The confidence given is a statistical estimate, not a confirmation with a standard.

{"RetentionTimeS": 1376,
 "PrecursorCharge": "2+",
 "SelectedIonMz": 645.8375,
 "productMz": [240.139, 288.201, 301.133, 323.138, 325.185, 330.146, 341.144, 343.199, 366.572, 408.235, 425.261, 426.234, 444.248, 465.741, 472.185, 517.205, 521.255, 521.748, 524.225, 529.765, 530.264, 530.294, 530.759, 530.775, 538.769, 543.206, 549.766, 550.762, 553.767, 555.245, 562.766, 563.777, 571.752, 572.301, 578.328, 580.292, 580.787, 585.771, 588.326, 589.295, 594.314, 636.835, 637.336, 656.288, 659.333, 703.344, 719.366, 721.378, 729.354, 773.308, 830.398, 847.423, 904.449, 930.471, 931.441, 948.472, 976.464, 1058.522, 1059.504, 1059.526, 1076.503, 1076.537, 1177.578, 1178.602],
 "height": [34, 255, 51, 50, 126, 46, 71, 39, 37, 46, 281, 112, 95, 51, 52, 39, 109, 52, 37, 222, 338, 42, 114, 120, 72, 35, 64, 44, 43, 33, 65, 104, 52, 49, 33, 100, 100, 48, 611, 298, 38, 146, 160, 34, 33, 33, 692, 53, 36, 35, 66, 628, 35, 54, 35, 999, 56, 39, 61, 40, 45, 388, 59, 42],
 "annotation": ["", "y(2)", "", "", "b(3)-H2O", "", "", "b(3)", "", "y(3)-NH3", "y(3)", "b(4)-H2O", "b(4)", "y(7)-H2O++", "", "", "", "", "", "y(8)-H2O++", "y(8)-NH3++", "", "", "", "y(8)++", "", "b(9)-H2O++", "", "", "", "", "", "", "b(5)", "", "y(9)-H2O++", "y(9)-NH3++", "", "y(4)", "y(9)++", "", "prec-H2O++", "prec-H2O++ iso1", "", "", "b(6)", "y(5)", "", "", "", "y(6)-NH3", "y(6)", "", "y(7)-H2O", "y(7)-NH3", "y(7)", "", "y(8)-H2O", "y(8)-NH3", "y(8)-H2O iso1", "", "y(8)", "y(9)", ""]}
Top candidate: LTQTQMYHIR
Certainty: 0.99
Not ruled out: n/a
Calculated mass: 1289.6550 Da; Precursor error: +4.2 ppm; Intensity explained: 78%; Neutral mass: 1289.660 Da; Order taken from the database: I9-R10

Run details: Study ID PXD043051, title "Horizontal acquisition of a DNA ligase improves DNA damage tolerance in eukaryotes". Species of origin: Adineta vaga. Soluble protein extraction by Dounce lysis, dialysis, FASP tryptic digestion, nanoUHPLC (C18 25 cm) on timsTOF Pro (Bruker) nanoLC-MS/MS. Recorded for this sample: material: whole animal soluble protein extract. The peptides come from proteins digested with trypsin. Measured on timsTOF Pro.